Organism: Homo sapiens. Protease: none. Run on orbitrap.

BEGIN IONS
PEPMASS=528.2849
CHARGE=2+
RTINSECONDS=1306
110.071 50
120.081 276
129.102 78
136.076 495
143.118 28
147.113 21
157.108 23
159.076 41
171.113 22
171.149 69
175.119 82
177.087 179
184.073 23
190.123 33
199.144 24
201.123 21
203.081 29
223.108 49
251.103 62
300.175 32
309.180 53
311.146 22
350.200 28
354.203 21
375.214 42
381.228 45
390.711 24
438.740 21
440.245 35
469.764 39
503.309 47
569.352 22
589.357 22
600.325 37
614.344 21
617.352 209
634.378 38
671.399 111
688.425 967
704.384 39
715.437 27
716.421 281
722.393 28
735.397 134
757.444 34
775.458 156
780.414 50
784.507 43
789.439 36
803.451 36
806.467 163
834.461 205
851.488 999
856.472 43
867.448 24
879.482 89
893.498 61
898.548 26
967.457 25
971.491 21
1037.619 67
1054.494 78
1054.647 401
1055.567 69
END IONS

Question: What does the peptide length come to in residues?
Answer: Length: 9 residues.

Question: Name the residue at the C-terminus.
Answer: A, that is, alanine.

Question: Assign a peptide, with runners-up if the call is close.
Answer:
- FARKNVYSA: confident, 99%

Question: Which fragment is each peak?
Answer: a7 = 851.49; a6 = 688.43; Y immonium = 136.08; b6 = 716.42; F immonium = 120.08; b5 = 617.35; y2 = 177.09; b7 = 879.48; precursor = 1055.57; b5++ = 309.18; b4 = 503.31; b3 = 375.21; y2-H2O = 159.08; b5-NH3 = 600.33; b7++ = 440.25; b5-H2O++ = 300.18; b6-NH3++ = 350.20; a5 = 589.36

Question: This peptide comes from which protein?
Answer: Perilipin-2 (PLIN2, Q99541), residues 262 to 270.

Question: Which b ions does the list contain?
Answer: b3, b4, b5, b6 and b7.